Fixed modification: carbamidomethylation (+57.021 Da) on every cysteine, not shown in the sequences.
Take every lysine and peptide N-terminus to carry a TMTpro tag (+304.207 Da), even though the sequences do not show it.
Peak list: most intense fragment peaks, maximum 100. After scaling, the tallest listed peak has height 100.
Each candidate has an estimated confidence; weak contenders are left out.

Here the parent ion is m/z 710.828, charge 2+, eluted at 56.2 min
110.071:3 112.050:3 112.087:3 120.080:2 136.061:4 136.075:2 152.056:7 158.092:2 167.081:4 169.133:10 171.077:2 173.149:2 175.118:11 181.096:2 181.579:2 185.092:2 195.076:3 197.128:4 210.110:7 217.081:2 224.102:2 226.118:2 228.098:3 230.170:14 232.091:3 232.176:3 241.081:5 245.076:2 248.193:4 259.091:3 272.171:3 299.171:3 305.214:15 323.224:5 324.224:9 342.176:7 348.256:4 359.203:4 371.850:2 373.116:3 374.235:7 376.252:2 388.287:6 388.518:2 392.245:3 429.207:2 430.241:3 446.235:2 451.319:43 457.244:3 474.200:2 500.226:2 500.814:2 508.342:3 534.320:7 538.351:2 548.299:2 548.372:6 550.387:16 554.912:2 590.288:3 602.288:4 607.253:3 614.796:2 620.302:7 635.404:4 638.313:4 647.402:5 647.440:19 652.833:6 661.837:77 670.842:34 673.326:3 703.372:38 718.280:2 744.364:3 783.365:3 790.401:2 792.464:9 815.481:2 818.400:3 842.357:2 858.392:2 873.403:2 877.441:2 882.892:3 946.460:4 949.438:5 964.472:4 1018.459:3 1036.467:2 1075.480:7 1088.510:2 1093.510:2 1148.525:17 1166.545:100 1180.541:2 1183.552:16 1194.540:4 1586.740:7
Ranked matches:
* S(+79.97)MDLGSSPSR, probability 99%
Modifications: phosphorylation on S1
Chemical formula: C48[13C]7H95N14[15N]2O23PS
Monoisotopic mass: 1419.6390 Da
Bond coverage: 7 of 9
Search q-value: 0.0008
Organism: Mus musculus
Precursor neutral mass: 1419.641 Da
Ion assignments:
y1: 175.118
y3: 359.203
y4: 446.235
y6: 590.288
y7: 703.372
y8: 818.400
y9: 949.438
b3: 718.280
y1-NH3: 158.092
y3-NH3: 342.176
y4-NH3: 429.207
b3-H3PO4: 620.302
b5-H3PO4: 790.401
b6-H3PO4: 877.441
b7-H3PO4: 964.472
prec-H3PO4++: 661.837
int. GSS: 232.091
imm(R-NH3): 112.087
tag ion: 305.214

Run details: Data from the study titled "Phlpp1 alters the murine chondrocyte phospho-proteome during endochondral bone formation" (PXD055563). The sample was sourced from Mus musculus. Experimental condition: material: chondrocytes; extract: phosphopeptide enriched (Fe-NTA); fraction: 12. Cleavage enzyme: trypsin. Instrument of acquisition: Orbitrap Fusion Lumos.